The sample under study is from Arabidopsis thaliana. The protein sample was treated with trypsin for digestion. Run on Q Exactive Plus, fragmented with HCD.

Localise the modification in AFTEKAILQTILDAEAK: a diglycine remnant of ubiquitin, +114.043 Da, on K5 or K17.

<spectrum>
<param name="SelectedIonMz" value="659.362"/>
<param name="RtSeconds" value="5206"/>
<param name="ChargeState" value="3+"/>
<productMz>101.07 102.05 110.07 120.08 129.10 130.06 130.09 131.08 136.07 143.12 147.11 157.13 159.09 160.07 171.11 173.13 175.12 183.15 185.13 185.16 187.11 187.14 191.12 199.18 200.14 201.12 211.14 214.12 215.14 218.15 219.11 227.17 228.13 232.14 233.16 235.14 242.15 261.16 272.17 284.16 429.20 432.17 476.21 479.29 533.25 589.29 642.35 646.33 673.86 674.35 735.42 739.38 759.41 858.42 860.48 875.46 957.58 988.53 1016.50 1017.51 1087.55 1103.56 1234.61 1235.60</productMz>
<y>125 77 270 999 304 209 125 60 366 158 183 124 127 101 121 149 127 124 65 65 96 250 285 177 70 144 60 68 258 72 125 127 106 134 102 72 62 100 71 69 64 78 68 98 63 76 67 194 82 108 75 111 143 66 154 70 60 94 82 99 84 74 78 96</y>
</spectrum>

K5 is the modified position, so the peptide reads AFTEK[GG]AILQTILDAEAK. The site that agrees with y(1) at 147.11, y(6) at 646.33 and y(8) at 860.48 is K5 and not K17.

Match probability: 0.99
Assignments:
- 147.11: y(1)
- 218.15: y(2)
- 533.25: y(5)
- 646.33: y(6)
- 759.41: y(7)
- 860.48: y(8)
- 219.11: b(2)
- 875.46: b(7)
- 988.53: b(8)
- 129.10: y(1)-H2O
- 130.09: y(1)-NH3
- 200.14: y(2)-H2O
- 201.12: y(2)-NH3
- 858.42: b(7)-NH3
- 191.12: a(2)
- 101.07: imm Q
- 102.05: imm E
- 120.08: imm F